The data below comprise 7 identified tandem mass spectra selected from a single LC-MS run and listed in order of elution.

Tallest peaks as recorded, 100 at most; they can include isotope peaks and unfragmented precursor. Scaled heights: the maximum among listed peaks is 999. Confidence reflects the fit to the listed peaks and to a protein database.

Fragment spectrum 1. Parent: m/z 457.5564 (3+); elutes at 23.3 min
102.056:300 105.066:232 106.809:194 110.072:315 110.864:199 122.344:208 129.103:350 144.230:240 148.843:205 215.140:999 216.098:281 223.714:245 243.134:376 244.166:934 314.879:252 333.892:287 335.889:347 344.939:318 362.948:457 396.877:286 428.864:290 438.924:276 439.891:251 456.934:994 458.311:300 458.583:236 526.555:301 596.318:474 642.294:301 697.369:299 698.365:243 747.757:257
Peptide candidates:
  LESQSETGTGHPK | fairly high
Cleavages seen: 4 of 12; Stretches of unproven order: L1-E2, S3-E6, G8-H11, P12-K13
Matched peaks: 215.140: a2 | 244.166: y2 | 596.318: y6 | 243.134: b2 | 129.103: y1-H2O | 110.072: Imm-H | 102.056: Imm-E | 697.369: y7 | 216.098: int GTG

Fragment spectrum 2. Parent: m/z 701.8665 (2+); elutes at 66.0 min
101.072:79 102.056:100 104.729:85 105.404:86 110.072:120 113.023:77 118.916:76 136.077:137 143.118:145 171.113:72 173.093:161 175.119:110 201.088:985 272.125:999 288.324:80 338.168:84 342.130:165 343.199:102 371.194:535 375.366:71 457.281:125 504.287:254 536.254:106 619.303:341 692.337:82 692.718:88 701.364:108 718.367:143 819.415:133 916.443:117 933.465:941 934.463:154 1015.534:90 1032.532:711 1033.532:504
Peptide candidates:
  AEAVVNTVDISER | high
Cleavages seen: 8 of 12; Protein's organism: Mus musculus; Stretches of unproven order: A1-E2, D9-E12
Matched peaks: 272.125: b3 | 201.088: b2 | 933.465: y8 | 1032.532: y9 | 371.194: b4 | 1033.532: y9 M+1 | 619.303: y5 | 173.093: a2 | 934.463: y8 M+1 | 143.118: int AV-CO | 718.367: y6 | 819.415: y7 | 916.443: y8-NH3 | 175.119: y1 | 343.199: a4 | 102.056: Imm-E | 171.113: int AV

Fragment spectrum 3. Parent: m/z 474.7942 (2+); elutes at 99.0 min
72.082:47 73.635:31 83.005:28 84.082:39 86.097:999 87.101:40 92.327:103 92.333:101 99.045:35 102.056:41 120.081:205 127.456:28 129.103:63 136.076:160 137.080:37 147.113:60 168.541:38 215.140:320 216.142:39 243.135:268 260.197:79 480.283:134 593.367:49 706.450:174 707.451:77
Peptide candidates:
  ELYLIGIK | fairly high
Cleavages seen: 3 of 7; Protein's organism: Mus musculus; Stretches of unproven order: E1-L2, Y3-G6
Matched peaks: 86.097: Imm-L/I | 215.140: a2 | 243.135: b2 | 706.450: y6 | 136.076: Imm-Y | 260.197: y2 | 707.451: y6 M+1 | 129.103: y1-H2O | 147.113: y1 | 102.056: a1 | 87.101: Imm-L/I M+1 | 216.142: a2 M+1 | 84.082: Imm-K-NH3 | 137.080: Imm-Y M+1

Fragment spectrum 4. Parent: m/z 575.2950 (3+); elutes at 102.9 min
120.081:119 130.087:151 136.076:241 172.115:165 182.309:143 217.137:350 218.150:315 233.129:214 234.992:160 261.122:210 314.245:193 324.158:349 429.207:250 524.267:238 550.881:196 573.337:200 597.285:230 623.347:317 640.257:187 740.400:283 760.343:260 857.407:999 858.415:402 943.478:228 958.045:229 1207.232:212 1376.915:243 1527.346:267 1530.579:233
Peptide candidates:
  MLPPESLVPYYTDAK | fairly high
Cleavages seen: 4 of 14; Protein's organism: Mus musculus; Stretches of unproven order: M1-V8, Y11-D13, A14-K15
Matched peaks: 857.407: y7 | 858.415: y7 M+1 | 217.137: a2 | 218.150: y2 | 760.343: y6 | 429.207: y7++ | 136.076: Imm-Y | 524.267: int PPESL | 597.285: y5 | 640.257: int PYYTD | 130.087: y1-NH3

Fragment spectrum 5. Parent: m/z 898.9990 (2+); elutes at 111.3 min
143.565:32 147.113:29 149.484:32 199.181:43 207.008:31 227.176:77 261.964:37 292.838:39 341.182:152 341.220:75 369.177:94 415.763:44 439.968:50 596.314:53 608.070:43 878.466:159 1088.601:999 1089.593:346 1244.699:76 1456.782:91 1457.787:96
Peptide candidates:
  ILNPDGVPLGPLEFSTK | fairly high
Cleavages seen: 6 of 16; Protein's organism: Mus musculus; Stretches of unproven order: P4-D5, G6-V7, P8-L9, G10-T16
Matched peaks: 1088.601: y10 | 878.466: y8 | 1457.787: y14 M+1 | 369.177: int PDGV | 1456.782: y14 | 227.176: b2 | 1244.699: y12 | 341.220: b3 | 199.181: a2 | 147.113: y1

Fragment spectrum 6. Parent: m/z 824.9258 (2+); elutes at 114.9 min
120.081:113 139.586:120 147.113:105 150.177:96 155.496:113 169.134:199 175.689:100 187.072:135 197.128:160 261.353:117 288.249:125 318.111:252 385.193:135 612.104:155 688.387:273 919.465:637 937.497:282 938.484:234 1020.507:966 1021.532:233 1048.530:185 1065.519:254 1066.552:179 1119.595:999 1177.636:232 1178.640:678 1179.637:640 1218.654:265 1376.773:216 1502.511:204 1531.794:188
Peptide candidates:
  EGMLVVTGVDLLC(+57.02)SR | fairly high
Cleavages seen: 6 of 14; Protein's organism: Mus musculus; Stretches of unproven order: E1-G2, G8-R15
Matched peaks: 1119.595: y10 | 1020.507: y9 | 919.465: y8 | 1218.654: y11 | 318.111: b3 | 187.072: b2

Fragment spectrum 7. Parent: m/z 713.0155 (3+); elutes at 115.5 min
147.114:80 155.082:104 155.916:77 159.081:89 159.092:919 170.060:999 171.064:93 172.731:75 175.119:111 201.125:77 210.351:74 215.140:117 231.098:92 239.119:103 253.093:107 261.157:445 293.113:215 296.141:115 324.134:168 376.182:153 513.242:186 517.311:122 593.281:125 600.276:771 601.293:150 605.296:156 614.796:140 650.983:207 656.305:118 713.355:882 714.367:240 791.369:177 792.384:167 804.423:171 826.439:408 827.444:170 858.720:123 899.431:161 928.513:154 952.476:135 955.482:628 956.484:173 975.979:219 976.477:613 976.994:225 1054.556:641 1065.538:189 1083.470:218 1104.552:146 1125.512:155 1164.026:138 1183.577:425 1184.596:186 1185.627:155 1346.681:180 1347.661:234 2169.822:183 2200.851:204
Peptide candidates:
  WPGSSLYYEVEILSHDNK | high
Cleavages seen: 11 of 17; Protein's organism: Mus musculus; Stretches of unproven order: P2-Y7
Matched peaks: 159.092: Imm-W | 600.276: y5 | 1054.556: y9 | 955.482: y8 | 261.157: y2 | 1183.577: y10 | 826.439: y7 | 975.979: y17++ | 1083.470: b9 | 293.113: int YE | 650.983: y17+++ | 513.242: y4 | 1346.681: y11 | 791.369: b7 | 956.484: y8 M+1 | 827.444: y7 M+1 | 605.296: int PGSSLY | 376.182: y3 | 253.093: int HD | 155.082: int PG | 147.114: y1 | 201.125: int SL

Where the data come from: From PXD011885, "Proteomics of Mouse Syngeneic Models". The sample was sourced from Mus musculus. Ten commonly used mouse syngeneic tumor models were characterised by proteomics, alongside genomics and transcriptomics, to compare them with human tumors for immuno-oncology model selection. Cells grown in vitro and tumors grown in immunocompetent strain-matched mice were split into membrane-enriched and soluble fractions. These runs are membrane fractions, one per model. The sample: strain: F9; tumor type: teratocarcinoma; extract: membrane-enriched fraction. Protease: trypsin. Data were collected with HCD fragmentation on Q Exactive.